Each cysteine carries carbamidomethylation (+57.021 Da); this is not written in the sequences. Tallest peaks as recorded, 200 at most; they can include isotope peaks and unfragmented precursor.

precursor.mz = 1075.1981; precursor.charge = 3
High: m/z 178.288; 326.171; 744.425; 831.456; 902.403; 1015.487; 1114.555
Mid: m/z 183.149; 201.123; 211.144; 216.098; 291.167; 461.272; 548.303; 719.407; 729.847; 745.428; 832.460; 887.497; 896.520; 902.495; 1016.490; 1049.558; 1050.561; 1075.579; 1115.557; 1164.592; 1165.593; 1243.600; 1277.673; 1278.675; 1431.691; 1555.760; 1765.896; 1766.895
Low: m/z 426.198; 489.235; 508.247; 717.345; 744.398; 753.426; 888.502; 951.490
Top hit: M(+15.99)DPARDTVLVENTPIDYLDFASPVSGLGSK (0.99)
Formula: C141H223N35O49S | Theoretical neutral mass: 3222.5755 Da | Explained intensity: 78% | Backbone bonds with an ion: 14 of 29 | Protein match: 3-octaprenyl-4-hydroxybenzoate carboxy-lyase (ubiD, P58194) | Organism: Escherichia coli | Observed mass: 3222.572 Da | Order not shown by the fragments: M1-V8, N12-T13, P14-Y17, P23-V24, G26-L27, G28-K30
Peak identities: {"291.167": "y3", "461.272": "y5", "548.303": "y6", "744.425": "y8", "831.456": "y9", "902.495": "y10", "1049.558": "y11", "1164.592": "y12", "1277.673": "y13", "1765.896": "y17", "902.403": "b8", "1015.487": "b9", "508.247": "b9^2", "1114.555": "b10", "1243.600": "b11", "729.847": "b13^2", "951.490": "b9-CH4SO", "1050.561": "b10-CH4SO", "183.149": "internal PI-CO", "201.123": "internal TV", "211.144": "internal PI", "216.098": "internal NT", "326.171": "internal PID", "489.235": "internal PIDY", "717.345": "internal PIDYLD", "745.428": "y8 isotope", "832.460": "y9 isotope", "1016.490": "b9 isotope", "1115.557": "b10 isotope", "1165.593": "y12 isotope", "1278.675": "y13 isotope", "1766.895": "y17 isotope"}

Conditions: The origin of the sample is Escherichia coli. Sample conditions: run type: fraction series; strain: K12; material: affinity pull-down eluate from cell lysate; genotype: SPA-tagged yacL; treatment: anti-FLAG pull-down, bait YacL; extract: sulfo-SDA crosslinked tryptic peptides, peptide size exclusion fraction; fraction: SEC fraction 06. Enzyme: trypsin. Run on Orbitrap Fusion Lumos.